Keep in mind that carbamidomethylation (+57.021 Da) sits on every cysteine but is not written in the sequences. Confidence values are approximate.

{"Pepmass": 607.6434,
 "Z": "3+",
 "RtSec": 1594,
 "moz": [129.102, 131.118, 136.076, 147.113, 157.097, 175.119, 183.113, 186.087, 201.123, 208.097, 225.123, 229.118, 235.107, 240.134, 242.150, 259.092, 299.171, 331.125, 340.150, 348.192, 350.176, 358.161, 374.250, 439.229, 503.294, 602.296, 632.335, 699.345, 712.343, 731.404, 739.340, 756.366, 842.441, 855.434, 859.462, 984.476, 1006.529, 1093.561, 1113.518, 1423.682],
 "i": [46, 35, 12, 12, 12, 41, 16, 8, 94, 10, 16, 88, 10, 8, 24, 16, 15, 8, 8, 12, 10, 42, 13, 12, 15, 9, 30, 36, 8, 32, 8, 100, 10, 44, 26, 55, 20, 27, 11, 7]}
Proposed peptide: LQGVSDQSFQVEEAKR [confident]
Modified residues: none
Matched intensity: 34%
Cleavages seen: 11 of 15
Protein: Laminin subunit gamma-2 (LAMC2, Q13753)
Protein positions: 858-873
Organism: Homo sapiens
Neutral mass: 1819.908 Da
Explained peaks: 175.119 [y(1)], 225.123 [b(2)-NH3], 242.150 [b(2)], 299.171 [b(3)], 331.125 [internal-SDQ], 340.150 [internal-VEE-H2O], 358.161 [internal-VEE], 374.250 [y(3)], 503.294 [y(4)], 632.335 [y(5)], 712.343 [y(12)^2+], 731.404 [y(6)], 842.441 [y(7)-NH3], 859.462 [y(7)], 1006.529 [y(8)], 1093.561 [y(9)], 1423.682 [y(12)]

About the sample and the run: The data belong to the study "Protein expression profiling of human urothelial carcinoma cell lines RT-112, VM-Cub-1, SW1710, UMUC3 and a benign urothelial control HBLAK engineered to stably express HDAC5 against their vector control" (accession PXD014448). The sample under study is from Homo sapiens. The study examines how stable lentiviral overexpression of HDAC5 changes the proteome of four urothelial carcinoma cell lines (RT112, VM-Cub-1, SW1710, UM-UC-3), each compared with its vector-only control. A benign immortalized urothelial cell line (HBLAK) with vector only was included as a non-cancerous reference. Recorded for this sample: strain: HBLAK; material: cultured cells; genotype: empty vector control; health: benign urothelial; medium: CnT-Prime epithelial culture medium. enzyme=trypsin. The peptide ions were fragmented by HCD; the mass spectrometer was Q Exactive.